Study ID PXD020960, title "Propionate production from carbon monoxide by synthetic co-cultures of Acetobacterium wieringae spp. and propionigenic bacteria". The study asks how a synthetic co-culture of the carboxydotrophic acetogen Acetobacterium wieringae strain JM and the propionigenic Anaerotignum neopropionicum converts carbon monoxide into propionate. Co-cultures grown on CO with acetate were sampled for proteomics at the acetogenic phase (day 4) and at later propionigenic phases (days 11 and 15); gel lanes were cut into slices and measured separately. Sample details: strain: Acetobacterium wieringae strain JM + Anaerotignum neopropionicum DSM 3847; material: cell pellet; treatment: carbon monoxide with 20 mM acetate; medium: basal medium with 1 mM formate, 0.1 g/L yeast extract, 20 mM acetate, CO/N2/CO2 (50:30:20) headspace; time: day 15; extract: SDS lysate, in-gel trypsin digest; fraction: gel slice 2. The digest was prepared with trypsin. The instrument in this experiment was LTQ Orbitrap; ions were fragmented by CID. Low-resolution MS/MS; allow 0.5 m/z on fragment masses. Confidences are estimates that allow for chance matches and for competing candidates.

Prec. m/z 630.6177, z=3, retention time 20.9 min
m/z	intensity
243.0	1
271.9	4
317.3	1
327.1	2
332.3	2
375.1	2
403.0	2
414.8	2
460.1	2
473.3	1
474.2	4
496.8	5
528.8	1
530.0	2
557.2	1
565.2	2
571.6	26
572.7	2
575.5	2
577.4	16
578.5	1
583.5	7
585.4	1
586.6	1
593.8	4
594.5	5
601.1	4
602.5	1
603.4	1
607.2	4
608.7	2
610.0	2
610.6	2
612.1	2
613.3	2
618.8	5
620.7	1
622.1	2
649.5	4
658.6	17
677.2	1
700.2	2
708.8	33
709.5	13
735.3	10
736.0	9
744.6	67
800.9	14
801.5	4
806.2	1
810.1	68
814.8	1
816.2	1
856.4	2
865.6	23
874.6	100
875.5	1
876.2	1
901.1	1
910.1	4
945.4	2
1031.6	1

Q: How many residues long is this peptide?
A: Its length is 17 residues.

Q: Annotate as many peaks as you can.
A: y11(2+) (658.6), y12(2+) (708.8), y13(2+) (744.6), y13(3+) (496.8), y14(2+) (810.1), y15(2+) (874.6), y15(3+) (583.5), y16(2+) (910.1), y16(3+) (607.2), b3 (271.9), b4 (403.0), b5 (474.2), y11-H2O(2+) (649.5), y13-H2O(2+) (735.3), y14-H2O(2+) (800.9), y15-H2O(2+) (865.6), y15-H2O(3+) (577.4)

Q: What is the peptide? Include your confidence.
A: AAEMATEQLEENAAHM(+15.99)K - 0.99

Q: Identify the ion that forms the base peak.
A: The peak at m/z 874.6 is the ion y15(2+), which here means the last 15 residues (EMATEQLEENAAHMK), charge 2+.

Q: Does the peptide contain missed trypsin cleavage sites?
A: The peptide contains none.

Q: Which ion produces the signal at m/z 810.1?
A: m/z 810.1 = y14(2+); the last 14 residues (MATEQLEENAAHMK), charge 2+.

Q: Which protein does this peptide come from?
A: Cysteine desulfurase IscS (iscS_2, A0A1F2PHD2, Acetobacterium wieringae), residues 249 to 265.